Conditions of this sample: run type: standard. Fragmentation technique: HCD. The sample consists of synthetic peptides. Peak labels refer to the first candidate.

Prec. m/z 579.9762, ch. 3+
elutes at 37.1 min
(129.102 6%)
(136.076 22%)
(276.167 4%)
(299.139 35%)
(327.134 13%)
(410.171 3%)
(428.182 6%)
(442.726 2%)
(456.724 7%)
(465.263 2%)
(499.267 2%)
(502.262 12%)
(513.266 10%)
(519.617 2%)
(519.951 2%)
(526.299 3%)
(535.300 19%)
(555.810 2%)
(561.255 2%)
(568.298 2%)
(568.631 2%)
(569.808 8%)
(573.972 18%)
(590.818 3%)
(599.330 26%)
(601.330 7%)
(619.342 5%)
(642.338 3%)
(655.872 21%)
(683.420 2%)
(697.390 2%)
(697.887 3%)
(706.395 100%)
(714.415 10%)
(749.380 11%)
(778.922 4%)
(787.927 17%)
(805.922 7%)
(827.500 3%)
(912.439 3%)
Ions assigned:
ion	m/z
y12++	706.395
a2+	299.139
y10++	599.330
imm Y	136.076
y11++	655.872
y9++	535.300
prec-H2O+++	573.972
y13++	787.927
b2+	327.134
b3+	428.182
y13-H2O++	778.922
y5+	642.338
y12-NH3++	697.887
b3-H2O+	410.171
y10-NH3++	590.818
y9-H2O++	526.299
y12-H2O++	697.390
Best hit: YYTLQGTRLPC(cam)PLR, probability 0.90
Mods: carbamidomethylation on C11
Chemical formula: C78H124N22O21S
Backbone bonds with an ion: 6 of 13
Order not shown by the fragments: G6-L9, P10-R14
Probably co-isolated: KLWMESHLIVPETR (3+), giving y2+ 276.167, y4+ 502.262, y5+ 601.330, y6+ 714.415, y7+ 827.500, b7+ 912.439